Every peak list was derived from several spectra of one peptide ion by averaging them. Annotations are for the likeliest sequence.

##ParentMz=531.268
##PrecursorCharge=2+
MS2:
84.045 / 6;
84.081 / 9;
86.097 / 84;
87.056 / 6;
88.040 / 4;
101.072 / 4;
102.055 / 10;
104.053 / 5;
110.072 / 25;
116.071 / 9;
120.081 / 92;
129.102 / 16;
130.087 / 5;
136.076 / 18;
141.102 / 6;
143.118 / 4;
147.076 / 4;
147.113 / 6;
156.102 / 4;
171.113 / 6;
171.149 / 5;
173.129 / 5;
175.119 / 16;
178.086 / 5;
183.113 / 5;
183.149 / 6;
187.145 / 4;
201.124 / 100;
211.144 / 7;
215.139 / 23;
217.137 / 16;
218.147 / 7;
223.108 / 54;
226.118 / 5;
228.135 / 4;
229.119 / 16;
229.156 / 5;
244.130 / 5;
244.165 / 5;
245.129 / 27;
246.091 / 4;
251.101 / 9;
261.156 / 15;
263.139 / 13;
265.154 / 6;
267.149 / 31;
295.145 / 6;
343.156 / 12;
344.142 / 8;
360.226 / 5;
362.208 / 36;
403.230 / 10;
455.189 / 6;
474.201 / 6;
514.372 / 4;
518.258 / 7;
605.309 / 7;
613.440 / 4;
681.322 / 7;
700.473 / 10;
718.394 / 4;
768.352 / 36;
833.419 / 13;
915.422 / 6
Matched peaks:
147.11  y1
261.16  y2
360.23  y3
605.31  y5
718.39  y6
833.42  y7
229.12  b2
344.14  b3
915.42  b8
129.10  y1-H2O
130.09  y1-NH3
244.13  y2-NH3
88.04  a1
201.12  a2
343.16  internal DIN
474.20  internal DINM
84.08  immonium K-NH3
86.10  immonium L/I
87.06  immonium N
104.05  immonium M
Call: DIDINMVNK, probability 99%
Chemical formula: C44H76N12O16S
Species: Escherichia coli

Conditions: Species of origin: Escherichia coli. Ions fragmented via HCD.